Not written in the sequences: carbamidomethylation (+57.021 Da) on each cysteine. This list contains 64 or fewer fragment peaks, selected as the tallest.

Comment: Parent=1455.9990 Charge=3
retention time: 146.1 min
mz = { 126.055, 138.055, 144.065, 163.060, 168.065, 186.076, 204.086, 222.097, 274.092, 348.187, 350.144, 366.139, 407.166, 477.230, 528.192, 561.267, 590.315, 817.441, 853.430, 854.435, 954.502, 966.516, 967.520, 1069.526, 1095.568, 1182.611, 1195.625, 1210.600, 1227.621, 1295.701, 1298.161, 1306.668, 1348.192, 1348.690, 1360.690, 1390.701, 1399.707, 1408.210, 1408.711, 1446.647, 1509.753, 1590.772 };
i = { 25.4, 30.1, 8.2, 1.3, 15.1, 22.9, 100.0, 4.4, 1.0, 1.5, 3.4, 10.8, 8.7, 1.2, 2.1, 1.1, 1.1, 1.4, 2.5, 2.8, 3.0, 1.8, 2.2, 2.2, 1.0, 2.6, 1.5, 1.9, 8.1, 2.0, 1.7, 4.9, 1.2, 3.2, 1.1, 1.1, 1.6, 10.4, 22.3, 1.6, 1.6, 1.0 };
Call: AFENVTDLQWLILDHNLLENSK with an N-glycan of about 1753 Da, composition not settled, taking the precursor as the M+1 isotope peak (strong)
Neutral mass: 4364.975 Da
Identified fragments: 204.086 is HexNAc oxonium, 138.055 is HexNAc fragment oxonium, 186.076 is HexNAc-H2O oxonium, 1408.711 is Y1^2+i, 168.065 is HexNAc-2H2O oxonium, 366.139 is HexHexNAc oxonium, 1408.210 is Y1^2, 144.065 is HexNAc fragment oxonium, 1306.668 is Y0^2, 954.502 is y8, 1182.611 is y10, 1069.526 is y9, 528.192 is Hex2HexNAc oxonium, 1295.701 is y11, 1509.753 is Y2^2, 348.187 is y3, 817.441 is y7, 477.230 is y4, 561.267 is b5, 590.315 is y5, 1590.772 is Y3^2

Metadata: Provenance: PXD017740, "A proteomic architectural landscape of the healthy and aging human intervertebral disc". organism=Homo sapiens. Spatial proteomics of human lumbar intervertebral discs from a young and an aged cadaver, sampling 11 locations (outer and inner annulus fibrosus, nucleus pulposus and transition zone) across three disc levels to build a reference proteome and describe age-related changes. Sample details: material: intervertebral disc; extract: 4M guanidine hydrochloride extract, tryptic peptides; fraction: high pH reversed-phase fraction 2. Proteolysis: trypsin. These are HCD spectra acquired on Orbitrap Fusion Lumos.